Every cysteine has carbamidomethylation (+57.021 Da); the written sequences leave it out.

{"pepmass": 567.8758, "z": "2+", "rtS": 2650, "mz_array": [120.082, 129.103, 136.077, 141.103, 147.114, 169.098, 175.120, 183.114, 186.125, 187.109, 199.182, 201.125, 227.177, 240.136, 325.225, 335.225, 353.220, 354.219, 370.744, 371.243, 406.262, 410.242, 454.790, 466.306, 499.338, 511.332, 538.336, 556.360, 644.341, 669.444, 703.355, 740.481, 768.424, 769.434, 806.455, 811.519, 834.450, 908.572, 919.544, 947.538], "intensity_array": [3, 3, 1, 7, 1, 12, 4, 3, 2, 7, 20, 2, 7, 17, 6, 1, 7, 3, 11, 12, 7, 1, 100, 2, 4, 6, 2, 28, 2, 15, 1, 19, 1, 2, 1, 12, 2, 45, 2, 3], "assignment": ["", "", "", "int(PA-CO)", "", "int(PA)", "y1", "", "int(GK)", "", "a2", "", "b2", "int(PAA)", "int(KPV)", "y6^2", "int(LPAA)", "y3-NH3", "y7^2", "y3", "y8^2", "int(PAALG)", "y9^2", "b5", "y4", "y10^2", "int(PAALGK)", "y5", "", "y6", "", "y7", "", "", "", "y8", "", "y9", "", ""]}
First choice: ILPAALGKPVR, 0.99
Calculated mass: 1133.7285 Da
Error: +7.6 ppm
Share of listed intensity explained: 91%
Backbone bonds with an ion: 9 of 10
Protein's organism: Homo sapiens
Neutral mass: 1133.737 Da
Order taken from the database: P9-V10

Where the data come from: Source species: Homo sapiens. Fragmentation: HCD.